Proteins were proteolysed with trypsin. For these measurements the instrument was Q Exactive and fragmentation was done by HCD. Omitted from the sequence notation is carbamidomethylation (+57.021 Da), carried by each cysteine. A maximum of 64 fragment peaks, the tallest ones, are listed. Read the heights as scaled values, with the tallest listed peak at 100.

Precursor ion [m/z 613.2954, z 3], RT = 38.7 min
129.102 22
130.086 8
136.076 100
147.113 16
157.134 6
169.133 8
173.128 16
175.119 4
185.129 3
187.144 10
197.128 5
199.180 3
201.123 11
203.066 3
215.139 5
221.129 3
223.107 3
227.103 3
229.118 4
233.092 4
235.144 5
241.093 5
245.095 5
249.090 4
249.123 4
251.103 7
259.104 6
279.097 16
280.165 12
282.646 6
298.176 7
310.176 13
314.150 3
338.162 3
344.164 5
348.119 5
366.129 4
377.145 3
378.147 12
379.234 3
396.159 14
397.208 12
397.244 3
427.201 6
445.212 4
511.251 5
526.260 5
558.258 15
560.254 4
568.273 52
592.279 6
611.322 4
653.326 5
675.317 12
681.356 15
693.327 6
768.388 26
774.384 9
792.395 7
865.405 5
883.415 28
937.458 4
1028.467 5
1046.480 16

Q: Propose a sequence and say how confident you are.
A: FTM(+15.99)PVTVYDSLGNSYK - 99%

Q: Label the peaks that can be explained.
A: y1-18 129.10; y1-17 130.09; Imm-Y 136.08; y1 147.11; internal PV-28 169.13; internal VT-28 173.13; internal PV 197.13; internal VT 201.12; internal DS 203.07; a2 221.13; internal SY-28 223.11; internal SY-18 233.09; internal GNS-18 241.09; internal M(+15.99)P 245.10; internal TM(+15.99) 249.09; b2 249.12; internal SY 251.10; internal GNS 259.10; internal YD 279.10; internal PVT-18 280.17; internal PVT 298.18; y2 310.18; internal M(+15.99)PV 344.16; internal YDS-18 348.12; internal YDS 366.13; b3-18 378.15; b3 396.16; y3 397.21; internal PVTV 397.24; internal TM(+15.99)PV 445.21; y4 511.25; y5 568.27; b5 592.28; b6-18 675.32; y6 681.36; b6 693.33; y7 768.39; b7-18 774.38; b7 792.40; y8-18 865.41; y8 883.42; y9-18 1028.47; y9 1046.48

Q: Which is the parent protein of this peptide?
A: Flagellar hook protein FlgE (Cthe_0474, A3DCN3, Acetivibrio thermocellus), residues 211 to 226.

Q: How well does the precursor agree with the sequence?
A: Calculated m/z 613.2941 implies an error of +2.2 ppm.

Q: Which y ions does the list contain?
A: y1, y2, y3, y4, y5, y6, y7, y8 and y9.

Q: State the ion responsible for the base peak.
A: The peak at m/z 136.076 is the ion Imm-Y, which here means the immonium ion of tyrosine.